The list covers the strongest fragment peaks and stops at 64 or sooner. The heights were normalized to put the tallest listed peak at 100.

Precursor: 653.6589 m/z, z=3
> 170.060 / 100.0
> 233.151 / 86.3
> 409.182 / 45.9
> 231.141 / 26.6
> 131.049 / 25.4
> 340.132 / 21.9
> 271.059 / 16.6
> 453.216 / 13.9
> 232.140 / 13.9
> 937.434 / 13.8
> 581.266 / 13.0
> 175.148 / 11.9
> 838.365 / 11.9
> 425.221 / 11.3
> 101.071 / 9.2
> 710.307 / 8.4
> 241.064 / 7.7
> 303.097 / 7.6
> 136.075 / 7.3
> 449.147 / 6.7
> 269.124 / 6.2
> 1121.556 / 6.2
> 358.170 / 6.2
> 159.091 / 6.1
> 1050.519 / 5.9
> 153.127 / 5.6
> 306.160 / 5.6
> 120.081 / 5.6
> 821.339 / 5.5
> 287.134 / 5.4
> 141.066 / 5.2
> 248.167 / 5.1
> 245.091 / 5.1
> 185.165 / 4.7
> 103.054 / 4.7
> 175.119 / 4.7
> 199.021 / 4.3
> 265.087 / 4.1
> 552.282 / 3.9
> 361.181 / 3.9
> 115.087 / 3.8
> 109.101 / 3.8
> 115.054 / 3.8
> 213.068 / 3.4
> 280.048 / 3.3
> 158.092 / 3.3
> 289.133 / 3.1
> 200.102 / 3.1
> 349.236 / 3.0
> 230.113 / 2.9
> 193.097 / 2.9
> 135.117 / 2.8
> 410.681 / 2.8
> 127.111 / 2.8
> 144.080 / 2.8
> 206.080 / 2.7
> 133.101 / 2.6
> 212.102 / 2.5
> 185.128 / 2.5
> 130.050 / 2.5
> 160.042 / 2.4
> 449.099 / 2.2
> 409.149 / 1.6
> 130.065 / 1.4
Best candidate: C[Pyro-carbamidomethyl]PVLVGTQALVQEGYEGR
Match probability: 75%
Neutral mass: 1957.955 Da
Ion assignments:
> 170.060 / 100.0 [?]
> 233.151 / 86.3 [?]
> 409.182 / 45.9 [?]
> 231.141 / 26.6 [?]
> 131.049 / 25.4 [?]
> 340.132 / 21.9 [b(3)]
> 271.059 / 16.6 [?]
> 453.216 / 13.9 [b(4)]
> 232.140 / 13.9 [y(2)]
> 937.434 / 13.8 [y(8)]
> 581.266 / 13.0 [y(5)]
> 175.148 / 11.9 [?]
> 838.365 / 11.9 [y(7)]
> 425.221 / 11.3 [a(4)]
> 101.071 / 9.2 [Q immonium]
> 710.307 / 8.4 [y(6)]
> 241.064 / 7.7 [b(2)]
> 303.097 / 7.6 [?]
> 136.075 / 7.3 [Y immonium]
> 449.147 / 6.7 [?]
> 269.124 / 6.2 [int(GTQ-H2O)]
> 1121.556 / 6.2 [y(10)]
> 358.170 / 6.2 [int(GTQA)]
> 159.091 / 6.1 [?]
> 1050.519 / 5.9 [y(9)]
> 153.127 / 5.6 [?]
> 306.160 / 5.6 [?]
> 120.081 / 5.6 [?]
> 821.339 / 5.5 [y(7)-NH3]
> 287.134 / 5.4 [int(GTQ)]
> 141.066 / 5.2 [?]
> 248.167 / 5.1 [?]
> 245.091 / 5.1 [?]
> 185.165 / 4.7 [?]
> 103.054 / 4.7 [?]
> 175.119 / 4.7 [y(1)]
> 199.021 / 4.3 [?]
> 265.087 / 4.1 [?]
> 552.282 / 3.9 [b(5)]
> 361.181 / 3.9 [y(3)]
> 115.087 / 3.8 [?]
> 109.101 / 3.8 [?]
> 115.054 / 3.8 [?]
> 213.068 / 3.4 [a(2)]
> 280.048 / 3.3 [?]
> 158.092 / 3.3 [y(1)-NH3]
> 289.133 / 3.1 [?]
> 200.102 / 3.1 [?]
> 349.236 / 3.0 [?]
> 230.113 / 2.9 [?]
> 193.097 / 2.9 [?]
> 135.117 / 2.8 [?]
> 410.681 / 2.8 [y(7)-H2O^2+]
> 127.111 / 2.8 [?]
> 144.080 / 2.8 [?]
> 206.080 / 2.7 [?]
> 133.101 / 2.6 [?]
> 212.102 / 2.5 [?]
> 185.128 / 2.5 [?]
> 130.050 / 2.5 [?]
> 160.042 / 2.4 [?]
> 449.099 / 2.2 [?]
> 409.149 / 1.6 [?]
> 130.065 / 1.4 [?]

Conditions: Source organism: Rattus norvegicus. The sample: method: nanoLC-MS/MS, data-dependent acquisition, label-free. Digestion: trypsin.